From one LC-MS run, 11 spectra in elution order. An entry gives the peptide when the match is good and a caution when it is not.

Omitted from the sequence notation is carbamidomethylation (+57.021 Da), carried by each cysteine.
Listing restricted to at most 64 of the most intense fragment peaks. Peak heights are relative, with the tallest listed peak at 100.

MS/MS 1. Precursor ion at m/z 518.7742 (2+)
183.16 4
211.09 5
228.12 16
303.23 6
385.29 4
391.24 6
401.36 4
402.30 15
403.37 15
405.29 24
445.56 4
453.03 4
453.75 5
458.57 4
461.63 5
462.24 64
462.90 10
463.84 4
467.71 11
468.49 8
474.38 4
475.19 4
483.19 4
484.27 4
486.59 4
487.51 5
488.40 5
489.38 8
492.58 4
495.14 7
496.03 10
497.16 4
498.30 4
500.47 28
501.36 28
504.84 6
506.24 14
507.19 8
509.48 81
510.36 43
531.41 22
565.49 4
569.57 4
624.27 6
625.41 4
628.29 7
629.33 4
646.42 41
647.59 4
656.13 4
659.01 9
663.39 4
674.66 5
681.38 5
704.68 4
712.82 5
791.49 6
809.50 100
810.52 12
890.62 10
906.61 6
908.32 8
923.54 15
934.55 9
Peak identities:
211.09,b_2-NH3+
228.12,b_2+
303.23,y_2+
385.29,y_3-NH3+
391.24,b_3+
402.30,y_3+
405.29,y_6++
462.24,y_7++
506.24,b_4+
509.48,prec-H2O++
531.41,y_4+
646.42,y_5+
647.59,y_5+ 13C
791.49,y_6-H2O+
809.50,y_6+
810.52,y_6+ 13C
890.62,b_7+
923.54,y_7+
Peptide: INYDEVRK [very high, 99%]
PTMs: none
Elemental formula: C45H73N13O15
Monoisotopic mass: 1035.5349 Da
Mass error: -1.0 ppm
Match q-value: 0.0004
Organism: Staphylococcus aureus
Observed mass: 1035.534 Da

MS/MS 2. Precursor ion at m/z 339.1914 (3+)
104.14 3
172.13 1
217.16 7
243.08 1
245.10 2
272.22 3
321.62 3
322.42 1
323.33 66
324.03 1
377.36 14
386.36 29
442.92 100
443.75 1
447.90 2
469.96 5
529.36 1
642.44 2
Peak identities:
217.16,a_2+
245.10,b_2+
272.22,y_2+
321.62,y_5++
377.36,y_6-H2O++
386.36,y_6++
442.92,y_7++
529.36,y_4+
642.44,y_5+
Peptide: MIEIEKPR [very high, 99%]
PTMs: none
Elemental formula: C44H78N12O13S
Monoisotopic mass: 1014.5532 Da
Mass error: -0.8 ppm
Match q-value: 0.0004
Organism: Staphylococcus aureus
Observed mass: 1014.552 Da

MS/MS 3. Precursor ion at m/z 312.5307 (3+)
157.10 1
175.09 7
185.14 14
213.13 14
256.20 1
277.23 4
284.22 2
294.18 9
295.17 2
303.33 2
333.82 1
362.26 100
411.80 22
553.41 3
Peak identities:
175.09,y_1+
185.14,a_2+ or y_5+++
213.13,b_2+
277.23,y_5++
362.26,y_7++
411.80,y_8++
553.41,y_5+
Peptide: IVGIGAHLR [very high, 99%]
PTMs: none
Elemental formula: C42H74N14O10
Monoisotopic mass: 934.5712 Da
Mass error: -1.0 ppm
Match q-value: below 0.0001
Organism: Staphylococcus aureus
Observed mass: 934.570 Da

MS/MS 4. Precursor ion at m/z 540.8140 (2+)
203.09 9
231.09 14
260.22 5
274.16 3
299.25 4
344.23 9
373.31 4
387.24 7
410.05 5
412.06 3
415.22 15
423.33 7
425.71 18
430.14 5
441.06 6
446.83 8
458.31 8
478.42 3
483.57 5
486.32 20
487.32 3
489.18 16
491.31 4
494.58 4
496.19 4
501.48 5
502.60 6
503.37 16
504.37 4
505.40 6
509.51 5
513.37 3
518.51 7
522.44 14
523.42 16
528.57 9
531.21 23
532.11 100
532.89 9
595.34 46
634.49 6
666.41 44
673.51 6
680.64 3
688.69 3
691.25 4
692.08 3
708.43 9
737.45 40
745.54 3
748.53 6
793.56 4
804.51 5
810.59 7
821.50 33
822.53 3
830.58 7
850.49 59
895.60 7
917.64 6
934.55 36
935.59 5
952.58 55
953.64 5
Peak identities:
260.22,y_2+
373.31,y_3+
532.11,prec-H2O++
634.49,y_5+
708.43,b_6+
748.53,y_6+
804.51,b_7-NH3+
821.50,b_7+
822.53,b_7+ 13C
895.60,y_7+
917.64,b_8-NH3+
934.55,b_8+
952.58,y_8+
953.64,y_8+ 13C
Peptide: KGFNFNIIK [very high, 99%]
PTMs: none
Elemental formula: C52H81N13O12
Monoisotopic mass: 1079.6128 Da
Mass error: +0.6 ppm
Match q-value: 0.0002
Organism: Staphylococcus aureus
Observed mass: 1079.613 Da

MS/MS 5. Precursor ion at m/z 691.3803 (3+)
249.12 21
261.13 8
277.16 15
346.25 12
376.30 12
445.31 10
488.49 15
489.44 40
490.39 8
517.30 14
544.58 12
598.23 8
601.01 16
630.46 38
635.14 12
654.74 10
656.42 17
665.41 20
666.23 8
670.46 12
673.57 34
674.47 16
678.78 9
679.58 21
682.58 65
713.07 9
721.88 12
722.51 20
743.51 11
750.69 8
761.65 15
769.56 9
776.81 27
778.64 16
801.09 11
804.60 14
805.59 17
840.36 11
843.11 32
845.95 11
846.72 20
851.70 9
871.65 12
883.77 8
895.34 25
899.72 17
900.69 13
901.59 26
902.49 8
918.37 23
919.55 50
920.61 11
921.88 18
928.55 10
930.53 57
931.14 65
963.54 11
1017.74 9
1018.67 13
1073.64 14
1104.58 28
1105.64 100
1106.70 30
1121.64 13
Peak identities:
517.30,y_5+
630.46,y_6+
665.41,b_13++
721.88,b_14++
743.51,y_7+
778.64,b_15++
801.09,y_15++
843.11,b_16++
851.70,y_16++
871.65,y_8+
895.34,y_17++
899.72,b_17++
930.53,y_18++
963.54,b_19++
1073.64,y_10+
Peptide: VIASTGKQDVSDQLLELGAK [very high, 99%]
PTMs: none
Elemental formula: C89H154N24O32
Monoisotopic mass: 2071.1161 Da
Mass error: +1.4 ppm
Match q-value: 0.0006
Organism: Staphylococcus aureus
Observed mass: 2071.119 Da

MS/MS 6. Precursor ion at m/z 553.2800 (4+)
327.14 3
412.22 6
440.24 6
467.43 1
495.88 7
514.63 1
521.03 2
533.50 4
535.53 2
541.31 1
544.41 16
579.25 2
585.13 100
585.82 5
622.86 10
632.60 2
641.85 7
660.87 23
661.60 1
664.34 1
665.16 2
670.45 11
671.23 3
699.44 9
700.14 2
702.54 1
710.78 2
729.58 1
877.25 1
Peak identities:
327.14,b_4-H2O+
440.24,b_5-H2O+
585.13,y_15+++
622.86,y_16+++
641.85,y_17+++
660.87,y_18+++
670.45,b_7+
Peptide: ETGGLPDAEKFDTAINEFKK [high, 90%]
PTMs: none
Elemental formula: C98H152N24O34
Monoisotopic mass: 2209.0903 Da
Mass error: +0.3 ppm
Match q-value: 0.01
Organism: Staphylococcus aureus
Observed mass: 2209.091 Da

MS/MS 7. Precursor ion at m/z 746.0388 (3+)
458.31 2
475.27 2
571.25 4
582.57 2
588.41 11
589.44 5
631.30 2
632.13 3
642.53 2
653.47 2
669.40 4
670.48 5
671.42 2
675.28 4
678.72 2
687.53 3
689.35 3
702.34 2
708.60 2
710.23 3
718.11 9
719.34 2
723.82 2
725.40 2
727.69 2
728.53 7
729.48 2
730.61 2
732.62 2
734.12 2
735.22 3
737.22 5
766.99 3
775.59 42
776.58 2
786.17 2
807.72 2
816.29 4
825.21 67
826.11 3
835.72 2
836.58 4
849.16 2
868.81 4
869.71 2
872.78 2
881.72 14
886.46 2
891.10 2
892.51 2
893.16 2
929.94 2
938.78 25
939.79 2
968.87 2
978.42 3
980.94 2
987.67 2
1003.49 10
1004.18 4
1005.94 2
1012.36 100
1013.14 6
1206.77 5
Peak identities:
718.11,y_14++
978.42,y_9+
Peptide: GVFNLVNGDGADVGNPLSEHPK [low, 60%]
Observed mass: 2235.095 Da

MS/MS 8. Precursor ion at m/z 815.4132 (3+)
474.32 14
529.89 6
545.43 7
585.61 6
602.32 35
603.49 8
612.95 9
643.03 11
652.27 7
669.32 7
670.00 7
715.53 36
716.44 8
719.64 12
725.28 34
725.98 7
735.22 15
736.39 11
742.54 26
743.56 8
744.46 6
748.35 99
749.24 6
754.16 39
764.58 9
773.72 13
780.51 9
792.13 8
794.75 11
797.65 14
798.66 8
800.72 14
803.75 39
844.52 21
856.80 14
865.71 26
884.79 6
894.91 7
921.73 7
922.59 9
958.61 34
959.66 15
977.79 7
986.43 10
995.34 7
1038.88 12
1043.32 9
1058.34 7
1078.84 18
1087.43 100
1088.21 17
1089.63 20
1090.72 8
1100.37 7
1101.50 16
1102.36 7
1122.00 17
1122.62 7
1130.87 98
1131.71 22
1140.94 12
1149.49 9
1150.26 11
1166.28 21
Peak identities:
474.32,y_4+
545.43,y_9++
602.32,y_5+
603.49,y_5+ 13C
612.95,b_12-H2O++
715.53,y_6+
716.44,y_6+ 13C
725.28,y_19+++
754.16,y_20+++
792.13,b_15-H2O++
844.52,y_7+
865.71,b_16++
958.61,y_8+
959.66,y_8+ 13C
995.34,y_17++
1038.88,y_18++
1043.32,b_19++
1087.43,y_19++
1089.63,y_9+
1090.72,y_9+ 13C
1130.87,y_20++
1149.49,b_21++
1166.28,y_21++
Peptide: IASPSSITHFNSLMNEIQNNVK [very high, 99%]
PTMs: none
Elemental formula: C105H170N30O35S
Monoisotopic mass: 2443.2166 Da
Mass error: +0.5 ppm
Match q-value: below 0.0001
Organism: Staphylococcus aureus
Observed mass: 2443.218 Da

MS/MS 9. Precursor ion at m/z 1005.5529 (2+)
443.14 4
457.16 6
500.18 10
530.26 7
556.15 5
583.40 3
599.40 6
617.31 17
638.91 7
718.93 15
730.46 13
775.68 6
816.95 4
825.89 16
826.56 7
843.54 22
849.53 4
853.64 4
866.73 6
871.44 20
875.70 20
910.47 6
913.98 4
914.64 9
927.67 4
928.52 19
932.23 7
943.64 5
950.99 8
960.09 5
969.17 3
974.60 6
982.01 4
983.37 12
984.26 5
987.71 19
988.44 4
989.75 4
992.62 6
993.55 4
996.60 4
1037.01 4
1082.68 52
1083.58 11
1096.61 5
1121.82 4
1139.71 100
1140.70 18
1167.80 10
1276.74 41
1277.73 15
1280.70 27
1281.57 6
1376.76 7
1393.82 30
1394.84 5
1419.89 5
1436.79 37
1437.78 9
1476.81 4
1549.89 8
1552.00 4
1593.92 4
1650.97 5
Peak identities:
530.26,y_5+
599.40,y_6-H2O+
617.31,y_6+
638.91,y_13++
718.93,y_14++
730.46,y_7+
775.68,y_15++
825.89,y_16++
826.56,y_8-NH3+
843.54,y_8+
871.44,b_7+
875.70,y_17++
910.47,b_8-H2O+
914.64,y_9+
928.52,b_8+
932.23,y_18++
996.60,prec-H2O++
1082.68,y_11+
1083.58,y_11+ 13C
1096.61,b_10+
1121.82,y_12-H2O+
1139.71,y_12+
1140.70,y_12+ 13C
1167.80,b_11+
1276.74,y_13+
1277.73,y_13+ 13C
1280.70,b_12+
1281.57,b_12+ 13C
1376.76,b_13-NH3+
1393.82,b_13+
1394.84,b_13+ 13C
1436.79,y_14+
1437.78,y_14+ 13C
1549.89,y_15+
1552.00,b_15+
1650.97,y_16+
Peptide: FIVTLCHGPAALLSAGINR [low, 50%]; FIVTLCHGPAALLSAGLNR [low, 50%]
I/L variants: identical fragment masses.
Observed mass: 2009.091 Da

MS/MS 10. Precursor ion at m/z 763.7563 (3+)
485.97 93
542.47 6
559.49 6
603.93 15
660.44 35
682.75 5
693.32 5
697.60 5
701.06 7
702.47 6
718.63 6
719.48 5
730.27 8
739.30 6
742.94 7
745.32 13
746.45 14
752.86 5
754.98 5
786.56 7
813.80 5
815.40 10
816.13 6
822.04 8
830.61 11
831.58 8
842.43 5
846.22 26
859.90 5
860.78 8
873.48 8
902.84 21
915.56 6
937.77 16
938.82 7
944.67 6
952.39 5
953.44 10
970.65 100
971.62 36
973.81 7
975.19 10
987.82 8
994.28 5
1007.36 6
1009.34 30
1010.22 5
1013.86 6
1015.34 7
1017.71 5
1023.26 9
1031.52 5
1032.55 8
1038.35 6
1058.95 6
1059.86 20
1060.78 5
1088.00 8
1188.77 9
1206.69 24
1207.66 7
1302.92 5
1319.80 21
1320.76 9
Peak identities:
485.97,y_9++
559.49,y_5+
603.93,b_11++
660.44,y_6+
730.27,y_13++
786.56,y_14++
815.40,b_15++
822.04,y_15++
873.48,y_8+
944.67,b_9+
970.65,y_9+
1188.77,b_11-H2O+
1206.69,b_11+
1207.66,b_11+ 13C
1319.80,b_12+
1320.76,b_12+ 13C
Peptide: LFSIGEALIDFIPNVTNANLK [very high, 99%]
PTMs: none
Elemental formula: C106H169N25O31
Monoisotopic mass: 2288.2416 Da
Mass error: +2.4 ppm
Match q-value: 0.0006
Organism: Staphylococcus aureus
Observed mass: 2288.247 Da

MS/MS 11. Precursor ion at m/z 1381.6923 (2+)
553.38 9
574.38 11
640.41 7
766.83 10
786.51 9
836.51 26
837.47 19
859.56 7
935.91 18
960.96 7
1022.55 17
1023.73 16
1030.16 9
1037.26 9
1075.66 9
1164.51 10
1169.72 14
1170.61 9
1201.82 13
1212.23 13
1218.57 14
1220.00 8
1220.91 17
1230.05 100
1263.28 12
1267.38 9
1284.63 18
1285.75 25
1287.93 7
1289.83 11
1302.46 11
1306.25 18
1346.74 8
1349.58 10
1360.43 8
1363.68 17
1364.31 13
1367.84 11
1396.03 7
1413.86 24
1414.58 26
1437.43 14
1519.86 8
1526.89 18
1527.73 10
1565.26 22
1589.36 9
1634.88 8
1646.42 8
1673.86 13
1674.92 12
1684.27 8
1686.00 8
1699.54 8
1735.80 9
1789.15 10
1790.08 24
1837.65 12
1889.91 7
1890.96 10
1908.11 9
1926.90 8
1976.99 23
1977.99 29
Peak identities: no assignments
Peptide: unassigned
Observed mass: 2761.370 Da

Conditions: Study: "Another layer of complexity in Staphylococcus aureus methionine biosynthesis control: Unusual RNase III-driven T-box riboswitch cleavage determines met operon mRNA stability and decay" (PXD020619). This sample is of Staphylococcus aureus subsp. aureus str. Newman origin. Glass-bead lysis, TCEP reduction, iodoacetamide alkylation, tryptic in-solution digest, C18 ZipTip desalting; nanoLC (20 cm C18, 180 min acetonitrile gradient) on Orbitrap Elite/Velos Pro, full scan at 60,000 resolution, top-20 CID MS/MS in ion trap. Digestion: trypsin. Fragmentation | CID. Fragment m/z values are accurate only to about 0.5.